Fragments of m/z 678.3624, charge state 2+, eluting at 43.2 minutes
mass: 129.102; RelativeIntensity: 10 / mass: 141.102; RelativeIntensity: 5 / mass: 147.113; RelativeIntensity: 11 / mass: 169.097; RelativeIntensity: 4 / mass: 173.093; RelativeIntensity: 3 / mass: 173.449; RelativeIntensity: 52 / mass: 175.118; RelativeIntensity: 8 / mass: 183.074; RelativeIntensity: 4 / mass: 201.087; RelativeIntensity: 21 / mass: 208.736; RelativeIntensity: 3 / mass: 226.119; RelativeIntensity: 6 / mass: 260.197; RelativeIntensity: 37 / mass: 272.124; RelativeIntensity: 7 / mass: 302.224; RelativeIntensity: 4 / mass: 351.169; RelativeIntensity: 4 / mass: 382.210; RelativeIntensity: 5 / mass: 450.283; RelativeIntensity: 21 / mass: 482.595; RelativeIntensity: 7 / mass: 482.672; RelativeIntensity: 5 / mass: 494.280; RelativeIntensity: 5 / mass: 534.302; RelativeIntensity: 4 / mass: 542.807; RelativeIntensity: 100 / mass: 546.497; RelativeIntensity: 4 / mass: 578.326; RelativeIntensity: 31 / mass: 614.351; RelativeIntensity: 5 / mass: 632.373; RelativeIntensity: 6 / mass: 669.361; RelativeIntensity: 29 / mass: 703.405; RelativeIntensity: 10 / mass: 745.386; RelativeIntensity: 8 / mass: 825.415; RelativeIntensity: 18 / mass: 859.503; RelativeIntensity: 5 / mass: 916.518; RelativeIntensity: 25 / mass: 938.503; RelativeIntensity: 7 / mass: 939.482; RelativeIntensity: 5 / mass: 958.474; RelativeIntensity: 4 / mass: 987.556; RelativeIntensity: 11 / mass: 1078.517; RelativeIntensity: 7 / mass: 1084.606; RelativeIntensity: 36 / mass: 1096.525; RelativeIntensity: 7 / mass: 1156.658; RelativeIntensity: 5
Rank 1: EAAPAGGVAKEDLK
Chance of being right: 99%
Formula: C58H98N16O21
Mass error: +0.7 ppm
Explained intensity: 72%
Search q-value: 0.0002
Protein: BMP family ABC transporter substrate-binding protein (WMQ36_02380, A0ABV1D091)
Ion assignments: y1-18 at 129.102, internal-AP-28 at 141.102, y1 at 147.113, internal-AP at 169.097, a2 at 173.093, b2-18 at 183.074, b2 at 201.087, internal-PAG at 226.119, y2 at 260.197, b3 at 272.124, b4-18 at 351.169, internal-PAGGV at 382.210, y10^2 at 494.280, y11-17^2 at 534.302, y11^2 at 542.807, y12^2 at 578.326, y5-18 at 614.351, y5 at 632.373, precursor-18^2 at 669.361, y6 at 703.405, y8 at 859.503, y9 at 916.518, y10 at 987.556, b12-18 at 1078.517, y11 at 1084.606, b12 at 1096.525

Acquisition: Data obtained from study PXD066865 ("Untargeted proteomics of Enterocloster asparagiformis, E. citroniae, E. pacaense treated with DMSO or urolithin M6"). The peptides come from proteins digested with trypsin. Acquisition instrument: Orbitrap Fusion.